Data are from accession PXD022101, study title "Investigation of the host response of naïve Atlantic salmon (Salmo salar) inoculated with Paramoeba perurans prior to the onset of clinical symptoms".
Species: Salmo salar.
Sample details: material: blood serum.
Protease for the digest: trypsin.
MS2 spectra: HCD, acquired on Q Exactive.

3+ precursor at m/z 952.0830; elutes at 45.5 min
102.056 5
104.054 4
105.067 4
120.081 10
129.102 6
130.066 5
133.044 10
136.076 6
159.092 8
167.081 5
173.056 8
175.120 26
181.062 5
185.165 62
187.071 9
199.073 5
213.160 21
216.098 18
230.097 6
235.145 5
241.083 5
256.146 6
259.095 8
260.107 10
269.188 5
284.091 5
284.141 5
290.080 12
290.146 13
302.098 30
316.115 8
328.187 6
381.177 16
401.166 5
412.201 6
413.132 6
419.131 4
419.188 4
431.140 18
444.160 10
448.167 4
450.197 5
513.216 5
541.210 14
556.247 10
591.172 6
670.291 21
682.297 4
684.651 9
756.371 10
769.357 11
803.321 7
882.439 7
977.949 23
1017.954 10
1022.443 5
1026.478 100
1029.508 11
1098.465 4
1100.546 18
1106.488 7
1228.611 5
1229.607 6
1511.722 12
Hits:
1) IVDGEEC(+57.02)PPGEC(+57.02)PWQAFLVNHEDR | fairly high
Mods: carbamidomethylation on C7 and carbamidomethylation on C12; Chemical formula: C123H180N34O41S2; Error: -7.5 ppm; Matched intensity: 79%; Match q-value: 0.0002; Source protein: coagulation factor Xa (f10, A0A1S3MXE9); Order not shown by the fragments: I1-V2, G4-E6, P9-C12, P13-W14
Peak annotations:
102.056 5 imm E
104.054 4 n/a
105.067 4 n/a
120.081 10 imm F
129.102 6 n/a
130.066 5 n/a
133.044 10 imm C(cam)
136.076 6 n/a
159.092 8 imm W
167.081 5 n/a
173.056 8 int. DG
175.120 26 y1
181.062 5 n/a
185.165 62 a2
187.071 9 int. GE
199.073 5 n/a
213.160 21 b2
216.098 18 n/a
230.097 6 n/a
235.145 5 n/a
241.083 5 int. EE-H2O
256.146 6 int. PW-CO
259.095 8 int. EE
260.107 10 n/a
269.188 5 n/a
284.091 5 n/a
284.141 5 int. PW
290.080 12 int. EC(+57.02)
290.146 13 y2
302.098 30 int. DGE
316.115 8 int. GEE
328.187 6 b3
381.177 16 int. PPGE
401.166 5 int. VDGE
412.201 6 int. PWQ
413.132 6 n/a
419.131 4 n/a
419.188 4 y3
431.140 18 int. DGEE
444.160 10 n/a
448.167 4 n/a
450.197 5 n/a
513.216 5 n/a
541.210 14 int. PPGEC(+57.02)
556.247 10 y4
591.172 6 n/a
670.291 21 y5
682.297 4 n/a
684.651 9 n/a
756.371 10 y12++
769.357 11 y6
803.321 7 b7
882.439 7 y7
977.949 23 y16++
1017.954 10 y17-NH3++
1022.443 5 n/a
1026.478 100 y17++
1029.508 11 y8
1098.465 4 n/a
1100.546 18 y9
1106.488 7 y18++
1228.611 5 y10
1229.607 6 y10 isotope
1511.722 12 y12